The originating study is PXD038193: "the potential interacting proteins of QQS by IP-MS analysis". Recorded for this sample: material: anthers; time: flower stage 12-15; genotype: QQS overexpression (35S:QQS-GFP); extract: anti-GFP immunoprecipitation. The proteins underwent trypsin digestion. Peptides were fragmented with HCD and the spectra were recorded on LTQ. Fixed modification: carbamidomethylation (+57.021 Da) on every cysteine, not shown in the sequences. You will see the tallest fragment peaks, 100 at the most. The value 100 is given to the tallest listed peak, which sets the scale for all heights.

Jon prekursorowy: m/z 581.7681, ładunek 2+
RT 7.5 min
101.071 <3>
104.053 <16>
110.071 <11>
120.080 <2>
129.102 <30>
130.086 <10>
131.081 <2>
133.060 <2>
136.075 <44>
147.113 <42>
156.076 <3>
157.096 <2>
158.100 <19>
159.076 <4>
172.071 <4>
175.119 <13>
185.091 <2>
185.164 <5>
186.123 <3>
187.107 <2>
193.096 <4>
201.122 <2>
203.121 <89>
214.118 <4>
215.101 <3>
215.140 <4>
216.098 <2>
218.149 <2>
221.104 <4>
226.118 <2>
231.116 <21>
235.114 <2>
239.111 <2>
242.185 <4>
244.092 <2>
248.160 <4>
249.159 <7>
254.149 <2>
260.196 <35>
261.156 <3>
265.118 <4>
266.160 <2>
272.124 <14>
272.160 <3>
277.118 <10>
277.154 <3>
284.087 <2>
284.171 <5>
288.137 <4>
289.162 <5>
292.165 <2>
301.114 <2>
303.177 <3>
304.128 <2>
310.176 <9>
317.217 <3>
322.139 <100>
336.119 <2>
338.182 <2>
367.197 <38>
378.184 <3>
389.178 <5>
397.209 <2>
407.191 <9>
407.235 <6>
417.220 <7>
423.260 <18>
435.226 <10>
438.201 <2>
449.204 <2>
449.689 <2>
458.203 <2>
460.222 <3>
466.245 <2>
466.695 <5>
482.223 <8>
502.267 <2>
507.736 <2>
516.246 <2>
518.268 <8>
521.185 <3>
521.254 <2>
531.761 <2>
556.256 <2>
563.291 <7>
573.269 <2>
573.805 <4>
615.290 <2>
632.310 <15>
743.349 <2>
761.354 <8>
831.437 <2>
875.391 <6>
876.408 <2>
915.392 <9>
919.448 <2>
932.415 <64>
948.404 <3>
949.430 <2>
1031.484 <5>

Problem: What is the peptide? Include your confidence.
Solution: MVGNENTQNR
Confidence in the match: 0.99

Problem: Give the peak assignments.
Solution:
101.071 imm Q
104.053 imm M
175.119 y1
203.121 a2
231.116 b2
288.137 b3
289.162 y2
301.114 int GNE
417.220 y3
438.201 y7(2+)
458.203 y8-NH3(2+)
507.736 y9-NH3(2+)
516.246 y9(2+)
518.268 y4
615.290 y5-NH3
632.310 y5
743.349 y6-H2O
761.354 y6
875.391 y7
915.392 y8-NH3
932.415 y8
1031.484 y9

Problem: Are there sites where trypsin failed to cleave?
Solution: Zero.

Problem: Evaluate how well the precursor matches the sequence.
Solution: The computed m/z is 581.7671; the error is therefore +1.7 ppm.

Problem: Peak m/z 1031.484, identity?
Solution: The identity of the m/z 1031.484 peak is y9: the last 9 residues (VGNENTQNR), charge 1+.

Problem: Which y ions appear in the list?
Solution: y1, y2, y3, y4, y5, y6, y7, y8 and y9.